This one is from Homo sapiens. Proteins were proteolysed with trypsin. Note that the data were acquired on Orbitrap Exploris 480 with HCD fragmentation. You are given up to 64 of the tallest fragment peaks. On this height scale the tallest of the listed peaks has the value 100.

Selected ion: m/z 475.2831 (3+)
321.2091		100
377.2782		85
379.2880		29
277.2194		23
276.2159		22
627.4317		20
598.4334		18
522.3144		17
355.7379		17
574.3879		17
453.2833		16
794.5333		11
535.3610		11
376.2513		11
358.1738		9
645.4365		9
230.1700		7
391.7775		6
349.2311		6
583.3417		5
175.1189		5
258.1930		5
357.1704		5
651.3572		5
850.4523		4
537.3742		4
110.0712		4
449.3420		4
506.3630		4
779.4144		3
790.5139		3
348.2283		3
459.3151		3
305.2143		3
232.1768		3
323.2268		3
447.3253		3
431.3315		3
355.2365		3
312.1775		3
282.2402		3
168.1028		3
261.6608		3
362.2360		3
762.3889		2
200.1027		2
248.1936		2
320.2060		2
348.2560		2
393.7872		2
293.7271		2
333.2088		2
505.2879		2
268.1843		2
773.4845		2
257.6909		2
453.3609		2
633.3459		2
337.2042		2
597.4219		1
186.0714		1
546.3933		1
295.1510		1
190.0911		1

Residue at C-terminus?
Arginine, symbol R.

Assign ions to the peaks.
175.1189 is y1 | 312.1775 is y2 | 522.3144 is y4 | 261.6608 is y4^2+ | 651.3572 is y5 | 779.4144 is y6 | 850.4523 is y7 | 376.2513 is b1 | 574.3879 is b3 | 773.4845 is b5 | 295.1510 is y2-NH3 | 505.2879 is y4-NH3 | 633.3459 is y5-H2O | 762.3889 is y6-NH3 | 348.2560 is a1 | 447.3253 is a2 | 546.3933 is a3 | 110.0712 is immonium H | 305.2143 is tag ion

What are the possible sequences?
  [TMTpro]-AVVAQEPLHR (99%)

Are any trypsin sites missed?
Missed cleavages: none.

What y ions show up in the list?
y1, y2, y4, y5, y6 and y7.